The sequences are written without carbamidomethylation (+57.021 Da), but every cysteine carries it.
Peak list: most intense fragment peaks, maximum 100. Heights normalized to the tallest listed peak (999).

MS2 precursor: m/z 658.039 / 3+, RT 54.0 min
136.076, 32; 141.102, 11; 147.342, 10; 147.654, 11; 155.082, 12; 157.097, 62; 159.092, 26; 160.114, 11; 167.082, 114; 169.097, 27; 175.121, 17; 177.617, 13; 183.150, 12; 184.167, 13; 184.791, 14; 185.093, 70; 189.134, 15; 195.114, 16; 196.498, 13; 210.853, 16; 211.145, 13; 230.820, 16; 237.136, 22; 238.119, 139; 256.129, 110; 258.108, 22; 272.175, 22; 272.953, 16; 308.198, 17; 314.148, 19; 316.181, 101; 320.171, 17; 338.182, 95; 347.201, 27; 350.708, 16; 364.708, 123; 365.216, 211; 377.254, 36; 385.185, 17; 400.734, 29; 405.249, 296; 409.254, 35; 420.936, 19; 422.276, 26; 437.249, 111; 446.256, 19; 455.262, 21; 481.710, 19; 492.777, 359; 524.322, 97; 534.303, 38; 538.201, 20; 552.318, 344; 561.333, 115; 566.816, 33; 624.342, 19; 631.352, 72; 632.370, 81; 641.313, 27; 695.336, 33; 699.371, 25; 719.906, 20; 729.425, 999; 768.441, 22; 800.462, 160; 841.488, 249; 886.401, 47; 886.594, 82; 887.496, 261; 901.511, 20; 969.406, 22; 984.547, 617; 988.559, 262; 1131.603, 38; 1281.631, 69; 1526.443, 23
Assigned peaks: 189.134: y1+; 347.201: y3+; 561.333: y5+; 632.370: y6+; 729.425: y7+; 365.216: y7++; 800.462: y8+; 400.734: y8++; 887.496: y9+; 984.547: y10+; 492.777: y10++; 719.906: y14++; 338.182: b3+; 437.249: b4+; 534.303: b5+; 631.352: b6+; 316.181: b6++; 364.708: b7++; 841.488: b8+; 988.559: b9+; 320.171: b3-H2O+; 409.254: a4+; 141.102: internal AP-CO; 157.097: internal PS-CO; 167.082: internal PS-H2O; 169.097: internal AP; 183.150: internal PL-CO; 185.093: internal PS; 195.114: internal PP; 211.145: internal PL; 237.136: internal HV; 238.119: internal PSA-H2O; 256.129: internal PSA; 308.198: internal PPL; 405.249: internal PPPL; 455.262: internal PPLF; 552.318: internal PPPLF
Ranking:
1. LSHVPPPLFPSAPATLASR(me) (confidence 99%)
Mods: methylation on R19
Chemical formula: C92H146N24O24
Calculated mass: 1971.0942 Da
Share of listed intensity explained: 84%
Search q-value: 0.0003
Protein: Heterogeneous nuclear ribonucleoprotein D-like (HNRNPDL, O14979)
Protein positions: 7-25
Observed mass: 1971.095 Da
Stretches of unproven order: L1-H3, T15-L16, A17-S18

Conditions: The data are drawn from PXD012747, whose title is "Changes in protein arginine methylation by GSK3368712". Sample source (organism): Homo sapiens. The proteins had been digested by trypsin. Fragmentation used: HCD.